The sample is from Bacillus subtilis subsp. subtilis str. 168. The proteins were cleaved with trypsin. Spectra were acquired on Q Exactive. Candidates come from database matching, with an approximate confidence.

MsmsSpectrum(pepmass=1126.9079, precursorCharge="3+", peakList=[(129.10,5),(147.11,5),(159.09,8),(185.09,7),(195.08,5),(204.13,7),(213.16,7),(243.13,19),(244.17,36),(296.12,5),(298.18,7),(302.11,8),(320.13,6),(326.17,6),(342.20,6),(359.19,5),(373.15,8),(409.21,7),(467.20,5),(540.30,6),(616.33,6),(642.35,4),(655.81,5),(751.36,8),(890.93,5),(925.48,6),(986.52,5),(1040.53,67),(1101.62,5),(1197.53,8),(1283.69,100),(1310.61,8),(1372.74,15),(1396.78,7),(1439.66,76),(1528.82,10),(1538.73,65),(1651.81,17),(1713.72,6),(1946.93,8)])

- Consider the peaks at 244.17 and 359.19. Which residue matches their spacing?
  The spacing of 115.02 matches aspartate (D), whose residue mass is 115.03.

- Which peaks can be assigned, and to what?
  [(129.10, "y(1)-H2O"), (147.11, "y(1)"), (159.09, "Imm-W"), (185.09, "int(PS)"), (213.16, "int(VL)"), (243.13, "int(LE)"), (244.17, "y(2)"), (298.18, "int(IPS)"), (302.11, "b(2)"), (342.20, "int(LEV)"), (359.19, "y(3)"), (373.15, "b(3)"), (540.30, "int(PSLLE)"), (616.33, "y(6)"), (642.35, "y(12)^2"), (655.81, "b(11)^2"), (751.36, "b(6)"), (890.93, "b(15)^2"), (986.52, "y(9)"), (1197.53, "b(10)"), (1283.69, "y(12)"), (1310.61, "b(11)"), (1396.78, "y(13)"), (1439.66, "b(12)"), (1538.73, "b(13)"), (1651.81, "b(14)")]

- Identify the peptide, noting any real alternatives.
  #1 DWALQHPADYLEVLETTIPSLLEQTGVDPK	near certain

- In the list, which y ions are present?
  y1, y2, y3, y6, y9, y12 and y13.